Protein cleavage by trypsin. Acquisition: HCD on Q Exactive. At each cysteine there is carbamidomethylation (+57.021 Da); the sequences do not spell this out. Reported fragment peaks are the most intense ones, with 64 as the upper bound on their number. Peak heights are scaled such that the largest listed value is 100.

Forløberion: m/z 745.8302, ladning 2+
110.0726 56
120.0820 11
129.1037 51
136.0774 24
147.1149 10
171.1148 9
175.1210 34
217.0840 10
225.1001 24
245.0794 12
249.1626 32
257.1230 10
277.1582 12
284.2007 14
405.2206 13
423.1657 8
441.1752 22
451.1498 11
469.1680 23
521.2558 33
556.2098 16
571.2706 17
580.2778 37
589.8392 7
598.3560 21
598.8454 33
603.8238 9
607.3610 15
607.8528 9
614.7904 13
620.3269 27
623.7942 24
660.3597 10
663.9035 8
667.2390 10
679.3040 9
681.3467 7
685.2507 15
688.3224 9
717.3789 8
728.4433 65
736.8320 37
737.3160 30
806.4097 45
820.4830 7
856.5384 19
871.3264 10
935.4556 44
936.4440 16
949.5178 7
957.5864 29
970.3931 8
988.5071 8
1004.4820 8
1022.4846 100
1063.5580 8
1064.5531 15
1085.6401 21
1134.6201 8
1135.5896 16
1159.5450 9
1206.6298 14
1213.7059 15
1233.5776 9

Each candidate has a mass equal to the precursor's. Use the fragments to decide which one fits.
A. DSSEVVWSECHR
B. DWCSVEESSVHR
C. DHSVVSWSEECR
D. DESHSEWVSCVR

Answer: D

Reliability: very strong
Peak identities:
- y1, 175.1210
- y4, 521.2558
- y5, 620.3269
- y6, 806.4097
- y7, 935.4556
- y8, 1022.4846
- y9, 1159.5450
- y9++, 580.2778
- y10++, 623.7942
- y11++, 688.3224
- b2, 245.0794
- b4, 469.1680
- b5, 556.2098
- b6, 685.2507
- b7, 871.3264
- b8, 970.3931
- y8-H2O, 1004.4820
- y9-H2O++, 571.2706
- y10-H2O++, 614.7904
- y11-H2O++, 679.3040
- b6-H2O, 667.2390
- a2, 217.0840
- a4, 441.1752
- p-H2O++, 736.8320
- p-NH3++, 737.3160
- internal SH, 225.1001
- imm H, 110.0726